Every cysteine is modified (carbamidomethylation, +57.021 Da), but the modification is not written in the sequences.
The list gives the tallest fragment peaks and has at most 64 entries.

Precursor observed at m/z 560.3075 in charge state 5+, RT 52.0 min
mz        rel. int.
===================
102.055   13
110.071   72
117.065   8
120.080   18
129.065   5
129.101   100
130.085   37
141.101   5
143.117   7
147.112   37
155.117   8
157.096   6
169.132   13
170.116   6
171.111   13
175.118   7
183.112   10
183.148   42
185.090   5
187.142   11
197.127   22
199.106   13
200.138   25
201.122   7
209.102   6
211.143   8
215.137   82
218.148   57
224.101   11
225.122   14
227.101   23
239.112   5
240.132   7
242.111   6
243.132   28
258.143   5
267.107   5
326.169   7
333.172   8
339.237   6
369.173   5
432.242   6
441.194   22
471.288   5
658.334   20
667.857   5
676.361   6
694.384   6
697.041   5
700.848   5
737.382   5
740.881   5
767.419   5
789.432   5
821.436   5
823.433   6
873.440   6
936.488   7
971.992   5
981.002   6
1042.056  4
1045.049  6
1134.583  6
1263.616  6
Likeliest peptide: IELGSPIKTLGAHETSVRLHPEVDAK
How sure: 90%
Elemental formula: C123H205N35O39 | Calculated monoisotopic mass: 2796.5134 Da | Matched intensity: 80% | Backbone bonds with an ion: 9 of 25 | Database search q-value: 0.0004 | Source protein: Large ribosomal subunit protein bL9 (rplI, Q9X8U5) | Precursor neutral mass: 2796.501 Da
Interpreted peaks: y1 147.112; y2 218.148; y3 333.172; y4 432.242; y6 658.334; y12^2+ 676.361; y13^2+ 740.881; y16^2+ 873.440; b2 243.132; b22^3+ 789.432; y1-H2O 129.101; y1-NH3 130.085; y2-H2O 200.138; y2-NH3 201.122; y12-NH3^2+ 667.857; y18-NH3^2+ 971.992; b2-H2O 225.122; a2 215.137; internal-GA 129.065; internal-LG-CO 143.117; internal-SP-CO 157.096; internal-LG 171.111; internal-PI-CO 183.148; internal-SP 185.090; internal-PE-CO 199.106; internal-AH 209.102; internal-PI 211.143; internal-GSP-H2O 224.101; internal-PE 227.101; internal-HE-CO 239.112; internal-LGS-H2O 240.132; internal-GSP 242.111; internal-LGS 258.143; internal-HE 267.107; internal-PEV 326.169; internal-PIK 339.237; internal-PEVD 441.194; E immonium 102.055; H immonium 110.071

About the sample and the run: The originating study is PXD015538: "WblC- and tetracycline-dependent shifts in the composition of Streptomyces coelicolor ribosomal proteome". The sample was sourced from Streptomyces coelicolor A3(2). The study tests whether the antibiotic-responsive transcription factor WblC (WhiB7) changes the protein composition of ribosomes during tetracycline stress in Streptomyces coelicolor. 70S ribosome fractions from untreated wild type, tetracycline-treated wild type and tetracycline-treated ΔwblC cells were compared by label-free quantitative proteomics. Recorded for this sample: strain: A3(2); material: 70S ribosome fraction; genotype: wblC deletion mutant; treatment: tetracycline; dose: 0.25 µg/ml; time: 2 h. The digest was prepared with trypsin. Note that the data were acquired on Q Exactive with HCD fragmentation.